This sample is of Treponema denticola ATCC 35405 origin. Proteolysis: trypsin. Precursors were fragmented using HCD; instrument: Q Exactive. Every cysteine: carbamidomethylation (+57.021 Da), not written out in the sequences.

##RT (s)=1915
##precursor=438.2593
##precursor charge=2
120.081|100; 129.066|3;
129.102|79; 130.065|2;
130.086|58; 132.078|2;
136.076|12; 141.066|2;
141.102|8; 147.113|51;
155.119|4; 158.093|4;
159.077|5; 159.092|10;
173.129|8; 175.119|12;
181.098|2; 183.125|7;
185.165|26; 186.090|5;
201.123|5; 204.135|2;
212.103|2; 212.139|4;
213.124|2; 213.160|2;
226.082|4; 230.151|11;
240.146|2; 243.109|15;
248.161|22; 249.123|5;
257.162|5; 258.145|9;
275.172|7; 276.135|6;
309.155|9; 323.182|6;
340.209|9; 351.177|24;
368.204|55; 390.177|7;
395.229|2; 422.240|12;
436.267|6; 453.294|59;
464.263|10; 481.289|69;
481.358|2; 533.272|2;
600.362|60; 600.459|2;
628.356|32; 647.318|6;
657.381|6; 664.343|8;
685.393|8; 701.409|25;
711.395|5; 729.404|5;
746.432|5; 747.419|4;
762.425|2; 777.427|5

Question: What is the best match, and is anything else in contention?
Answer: (+26.02)-RGQLFTK
Conf.: 0.85
Also possible: another sequence or form, 0.15

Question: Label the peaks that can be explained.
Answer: 120.081 [immonium F] | 129.102 [y1-18] | 481.289 [b4] | 600.362 [a5] | 453.294 [a4] | 130.086 [y1-17] | 368.204 [b3] | 147.113 [y1] | 628.356 [b5] | 701.409 [a6] | 351.177 [b3-17] | 248.161 [y2] | 230.151 [y2-18] | 464.263 [b4-17] | 340.209 [a3] | 183.125 [b1] | 711.395 [b6-18] | 729.404 [b6] | 249.123 [internal FT] | 395.229 [y3] | 240.146 [b2]

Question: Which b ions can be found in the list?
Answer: b1, b2, b3, b4, b5 and b6.

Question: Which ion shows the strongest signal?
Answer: The ion immonium F accounts for m/z 120.081: the immonium ion of phenylalanine.

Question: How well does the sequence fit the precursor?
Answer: We calculate m/z 438.2585, so the error is +1.8 ppm.